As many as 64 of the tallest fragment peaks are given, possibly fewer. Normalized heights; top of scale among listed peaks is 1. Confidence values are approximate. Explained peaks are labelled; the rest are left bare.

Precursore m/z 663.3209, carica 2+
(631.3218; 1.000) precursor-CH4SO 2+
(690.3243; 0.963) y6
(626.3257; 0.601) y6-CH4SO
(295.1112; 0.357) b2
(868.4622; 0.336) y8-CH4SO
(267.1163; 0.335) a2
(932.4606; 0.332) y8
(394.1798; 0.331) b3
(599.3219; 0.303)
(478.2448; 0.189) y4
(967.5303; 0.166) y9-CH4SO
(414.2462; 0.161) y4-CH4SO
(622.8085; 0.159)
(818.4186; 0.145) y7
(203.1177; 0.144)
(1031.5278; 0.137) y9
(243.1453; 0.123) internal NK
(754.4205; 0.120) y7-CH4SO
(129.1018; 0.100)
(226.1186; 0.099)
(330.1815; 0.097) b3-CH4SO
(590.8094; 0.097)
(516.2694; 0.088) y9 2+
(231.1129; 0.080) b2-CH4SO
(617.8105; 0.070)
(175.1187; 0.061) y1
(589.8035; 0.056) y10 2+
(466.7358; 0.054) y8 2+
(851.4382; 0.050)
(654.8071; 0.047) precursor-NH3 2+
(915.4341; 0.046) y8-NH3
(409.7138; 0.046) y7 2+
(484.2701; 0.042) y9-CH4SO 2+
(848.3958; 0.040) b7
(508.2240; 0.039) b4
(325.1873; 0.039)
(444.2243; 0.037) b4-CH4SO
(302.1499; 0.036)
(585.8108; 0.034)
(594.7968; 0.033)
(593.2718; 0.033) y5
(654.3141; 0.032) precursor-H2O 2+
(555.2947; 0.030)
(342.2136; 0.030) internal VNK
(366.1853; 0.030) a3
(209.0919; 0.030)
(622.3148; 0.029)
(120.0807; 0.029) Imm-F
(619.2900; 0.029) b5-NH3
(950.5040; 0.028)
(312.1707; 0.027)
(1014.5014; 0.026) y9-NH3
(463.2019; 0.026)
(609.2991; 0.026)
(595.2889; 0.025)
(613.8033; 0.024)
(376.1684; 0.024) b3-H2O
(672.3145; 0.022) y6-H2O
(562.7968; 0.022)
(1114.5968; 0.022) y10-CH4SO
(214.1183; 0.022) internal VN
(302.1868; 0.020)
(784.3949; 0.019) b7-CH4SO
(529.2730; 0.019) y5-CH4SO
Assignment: M[Oxidation]FVNKPDGM[Oxidation]VR
Confidence: almost certain, 99%
Modifications: oxidation on M1 and oxidation on M9 | Chemical formula: C56H92N16O17S2 | Calculated monoisotopic mass: 1324.6268 Da | Backbone bonds with an ion: 8 of 10 | Source protein: Protein TIC 100 (KIW84_057159, A0A9D4X3G5) | Species: Pisum sativum | Order taken from the database: G8-V10

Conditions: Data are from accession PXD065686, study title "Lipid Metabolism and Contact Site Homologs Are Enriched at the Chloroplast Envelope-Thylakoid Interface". Sampled organism(s): Lathyrus oleraceus. Pea chloroplasts were lysed, and membranes were separated on discontinuous then continuous sucrose gradients. Fractions were TCA-precipitated, gel-loaded and digested in-gel with trypsin. Peptides were run by nano-LC-MS/MS on a CSH C18 column with an Orbitrap Eclipse and searched with Mascot. Sample details: material: chloroplast membrane fraction; extract: sucrose gradient membrane fraction, in-gel tryptic digest. Digestion protease: trypsin. Tandem mass spectra were obtained on Orbitrap Eclipse.